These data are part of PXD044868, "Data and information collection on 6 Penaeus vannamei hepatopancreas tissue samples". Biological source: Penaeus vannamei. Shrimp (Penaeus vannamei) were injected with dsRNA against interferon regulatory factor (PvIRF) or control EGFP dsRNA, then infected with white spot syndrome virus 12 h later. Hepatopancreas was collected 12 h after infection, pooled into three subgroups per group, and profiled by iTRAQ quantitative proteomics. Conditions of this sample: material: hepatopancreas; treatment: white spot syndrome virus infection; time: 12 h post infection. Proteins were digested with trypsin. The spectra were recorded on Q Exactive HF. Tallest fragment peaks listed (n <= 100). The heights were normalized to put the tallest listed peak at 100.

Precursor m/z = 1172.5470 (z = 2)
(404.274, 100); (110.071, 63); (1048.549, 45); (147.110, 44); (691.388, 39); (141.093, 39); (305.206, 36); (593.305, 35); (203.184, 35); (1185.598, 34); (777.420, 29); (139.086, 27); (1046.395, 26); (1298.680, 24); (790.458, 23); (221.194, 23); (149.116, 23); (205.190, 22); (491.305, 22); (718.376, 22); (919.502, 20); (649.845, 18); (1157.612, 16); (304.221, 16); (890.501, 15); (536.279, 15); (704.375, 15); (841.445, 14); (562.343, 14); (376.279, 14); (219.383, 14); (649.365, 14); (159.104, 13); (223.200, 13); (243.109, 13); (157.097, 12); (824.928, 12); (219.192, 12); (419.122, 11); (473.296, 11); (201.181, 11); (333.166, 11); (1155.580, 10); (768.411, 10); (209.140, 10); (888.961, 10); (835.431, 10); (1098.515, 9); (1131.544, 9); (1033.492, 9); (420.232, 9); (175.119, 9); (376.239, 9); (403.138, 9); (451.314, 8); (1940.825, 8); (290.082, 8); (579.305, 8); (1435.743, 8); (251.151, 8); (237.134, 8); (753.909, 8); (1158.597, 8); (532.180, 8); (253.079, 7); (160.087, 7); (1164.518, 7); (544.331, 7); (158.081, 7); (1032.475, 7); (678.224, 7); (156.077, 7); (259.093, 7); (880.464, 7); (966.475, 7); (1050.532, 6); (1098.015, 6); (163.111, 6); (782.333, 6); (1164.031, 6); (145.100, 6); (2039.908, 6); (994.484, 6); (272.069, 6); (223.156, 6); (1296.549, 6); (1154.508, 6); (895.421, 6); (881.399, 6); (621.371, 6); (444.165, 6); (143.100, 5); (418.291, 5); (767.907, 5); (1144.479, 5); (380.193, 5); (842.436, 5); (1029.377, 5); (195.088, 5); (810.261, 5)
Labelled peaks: 810.261 = y6, 1046.395 = y8, 1296.549 = y10, 1940.825 = y16, 404.274 = b1, 491.305 = b2, 562.343 = b3, 691.388 = b4, 790.458 = b5, 919.502 = b6, 1048.549 = b7, 1185.598 = b8, 593.305 = b8^2, 1298.680 = b9, 649.845 = b9^2, 1435.743 = b10, 718.376 = b10^2, 767.907 = b11^2, 824.928 = b12^2, 888.961 = b13^2, 1033.492 = b15^2, 1098.015 = b16^2, 678.224 = y5-H2O, 1029.377 = y8-NH3, 473.296 = b2-H2O, 544.331 = b3-H2O, 376.279 = a1, 1164.031 = p-NH3^2, 209.140 = int HV-CO, 223.156 = int HL-CO, 237.134 = int HV, 243.109 = int NQ, 251.151 = int HL, 259.093 = int EE, 380.193 = int EHL, 403.138 = int NQC(+57.02), 419.122 = int C(+57.02)EE, 532.180 = int NQC(+57.02)E, 110.071 = immonium H, 1098.515 = b16^2 13C
Likeliest peptide: (+304.21)-VSAEVEEHLHVNQC(+57.02)EEM - 99%
Calculated monoisotopic mass: 2343.0778 Da | Matched intensity: 49% | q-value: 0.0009 | Source protein: Xaa-Pro aminopeptidase 2 (C7M84_012074, A0A423UA16) | Position in protein: 170-186 | Cleavage: one end was not made by the enzyme